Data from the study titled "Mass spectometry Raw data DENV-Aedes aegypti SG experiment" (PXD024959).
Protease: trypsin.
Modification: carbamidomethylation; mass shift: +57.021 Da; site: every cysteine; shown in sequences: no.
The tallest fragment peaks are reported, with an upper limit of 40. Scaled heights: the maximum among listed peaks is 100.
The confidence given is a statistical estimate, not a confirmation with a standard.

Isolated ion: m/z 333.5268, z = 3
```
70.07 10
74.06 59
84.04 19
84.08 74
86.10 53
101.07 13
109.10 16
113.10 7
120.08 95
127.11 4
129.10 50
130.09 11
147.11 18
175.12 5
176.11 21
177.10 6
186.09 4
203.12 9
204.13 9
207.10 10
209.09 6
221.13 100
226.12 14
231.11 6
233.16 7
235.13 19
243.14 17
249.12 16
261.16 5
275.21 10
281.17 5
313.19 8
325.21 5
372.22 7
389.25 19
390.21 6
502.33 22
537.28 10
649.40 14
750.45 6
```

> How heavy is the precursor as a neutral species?
Multiplying (m/z − 1.00728) by 3 gives a neutral mass of 997.559 Da.

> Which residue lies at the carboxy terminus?
K = lysine.

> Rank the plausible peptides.
- TFTFINKK: 99%

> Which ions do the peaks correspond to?
- 74.06: y1²⁺
- 84.08: immonium K-NH3
- 86.10: immonium L/I
- 120.08: immonium F
- 129.10: y1-H2O
- 130.09: y1-NH3
- 147.11: y1
- 221.13: a2
- 231.11: b2-H2O
- 233.16: internal FI-CO
- 243.14: internal NK
- 249.12: b2
- 261.16: internal FI
- 275.21: y2
- 325.21: y5²⁺
- 372.22: y3-NH3
- 389.25: y3
- 502.33: y4
- 649.40: y5
- 750.45: y6

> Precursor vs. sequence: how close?
The calculated m/z is 333.5272, so the error is -1.1 ppm.